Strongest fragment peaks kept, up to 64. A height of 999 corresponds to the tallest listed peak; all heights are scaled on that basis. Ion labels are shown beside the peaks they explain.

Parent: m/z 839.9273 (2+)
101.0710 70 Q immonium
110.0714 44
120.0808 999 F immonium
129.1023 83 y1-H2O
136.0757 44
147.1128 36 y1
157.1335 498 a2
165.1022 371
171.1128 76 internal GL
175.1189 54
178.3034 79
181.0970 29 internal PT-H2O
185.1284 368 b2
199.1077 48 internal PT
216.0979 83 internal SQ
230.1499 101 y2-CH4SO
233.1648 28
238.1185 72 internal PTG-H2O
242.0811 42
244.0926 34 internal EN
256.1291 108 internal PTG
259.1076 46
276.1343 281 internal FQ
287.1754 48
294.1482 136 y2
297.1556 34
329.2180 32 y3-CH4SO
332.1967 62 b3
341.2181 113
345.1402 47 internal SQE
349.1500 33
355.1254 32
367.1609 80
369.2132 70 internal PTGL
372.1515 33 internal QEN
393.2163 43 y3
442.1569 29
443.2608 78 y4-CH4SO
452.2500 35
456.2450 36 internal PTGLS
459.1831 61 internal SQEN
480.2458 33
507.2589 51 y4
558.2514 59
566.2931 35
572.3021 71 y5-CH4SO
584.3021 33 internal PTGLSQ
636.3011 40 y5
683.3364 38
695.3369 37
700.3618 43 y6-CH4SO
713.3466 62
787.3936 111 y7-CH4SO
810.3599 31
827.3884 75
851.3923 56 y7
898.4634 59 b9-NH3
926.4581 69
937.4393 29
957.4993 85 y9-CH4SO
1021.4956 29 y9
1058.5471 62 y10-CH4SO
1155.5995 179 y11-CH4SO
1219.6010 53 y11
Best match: AIFQPTGLSQENVM[Oxidation]K
Confidence in the match: 0.99
PTMs: oxidation on M14
Precursor mass error: +0.3 ppm
Protein: VWFD domain-containing protein (O3P69_000191, A0AAW0UZE0)
Precursor neutral mass: 1677.840 Da
Residues whose order the peaks leave open: A1-I2, P5-T6, G7-L8, S9-Q10

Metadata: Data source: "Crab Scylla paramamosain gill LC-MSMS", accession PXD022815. This sample is of Scylla paramamosain origin. Gill proteins extracted with 8 M urea and sonication, cleaned up, separated by SDS-PAGE in five fractions, in-gel trypsin digestion, fractions pooled; C18 nanoLC with 194 min gradient on Orbitrap Fusion Lumos, DDA HCD; MaxQuant LFQ. Digestion: trypsin. Instrument and fragmentation method: Orbitrap Fusion Lumos, HCD.